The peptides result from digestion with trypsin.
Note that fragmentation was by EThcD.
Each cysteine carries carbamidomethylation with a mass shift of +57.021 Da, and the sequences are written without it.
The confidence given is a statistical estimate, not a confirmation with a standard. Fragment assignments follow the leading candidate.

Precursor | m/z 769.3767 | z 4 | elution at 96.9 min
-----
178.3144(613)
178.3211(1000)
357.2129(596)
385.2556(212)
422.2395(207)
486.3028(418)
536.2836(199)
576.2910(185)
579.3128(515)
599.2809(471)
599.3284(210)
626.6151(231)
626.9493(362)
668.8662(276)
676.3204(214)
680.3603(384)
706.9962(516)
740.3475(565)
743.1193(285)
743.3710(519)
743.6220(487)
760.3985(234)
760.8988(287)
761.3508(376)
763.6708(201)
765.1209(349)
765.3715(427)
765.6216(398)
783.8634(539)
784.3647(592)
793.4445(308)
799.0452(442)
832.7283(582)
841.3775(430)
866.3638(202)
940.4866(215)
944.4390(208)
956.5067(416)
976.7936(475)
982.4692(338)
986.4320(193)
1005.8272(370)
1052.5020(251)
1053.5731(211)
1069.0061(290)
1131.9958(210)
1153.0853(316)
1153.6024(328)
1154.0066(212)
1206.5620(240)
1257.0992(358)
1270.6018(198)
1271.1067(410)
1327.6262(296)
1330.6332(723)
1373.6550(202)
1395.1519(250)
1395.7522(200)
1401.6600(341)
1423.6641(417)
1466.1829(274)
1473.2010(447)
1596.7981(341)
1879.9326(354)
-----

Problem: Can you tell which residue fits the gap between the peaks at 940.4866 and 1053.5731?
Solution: Between the peaks lies a gap of 113.0865, matching leucine or isoleucine (L/I), for which the residue mass is 113.0841.

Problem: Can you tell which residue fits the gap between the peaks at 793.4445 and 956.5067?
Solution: The spacing comes out at 163.0622. That corresponds to tyrosine (Y), residue mass 163.0633.

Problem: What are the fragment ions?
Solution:
579.3128,y5
680.3603,y6
793.4445,y7
956.5067,y8
599.3284,y10(2+)
940.4866,z8
1053.5731,z9
1596.7981,z14
1270.6018,z23(2+)
1327.6262,z24(2+)
626.6151,b17(3+)
706.9962,b19(3+)
761.3508,b20(3+)
799.0452,b21(3+)
832.7283,b22(3+)
976.7936,b26(3+)
422.2395,c3
536.2836,c4
599.2809,c10(2+)
676.3204,c12(2+)
740.3475,c13(2+)
783.8634,c14(2+)
841.3775,c15(2+)
1257.0992,c22(2+)
1330.6332,c23(2+)
1395.1519,c24(2+)
1423.6641,c25(2+)
1473.2010,c26(2+)
982.4692,c26(3+)
1395.7522,z12+H
1879.9326,z17+H
765.1209,p-NH3(4+)
626.9493,b17(3+)+i
765.3715,p-NH3(4+)+i
765.6216,p-NH3(4+)+2i
784.3647,c14(2+)+i
1271.1067,z23(2+)+i

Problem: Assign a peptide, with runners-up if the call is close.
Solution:
  KEFNKDGM[Oxidation]DVGPQSDNVQLYITFEGVK, probability 99%

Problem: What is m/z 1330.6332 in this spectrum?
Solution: m/z 1330.6332 is identified as c23(2+), representing the first 23 residues (KEFNKDGMDVGPQSDNVQLYITF), charge 2+.

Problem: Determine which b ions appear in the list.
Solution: b17, b19, b20, b21, b22 and b26.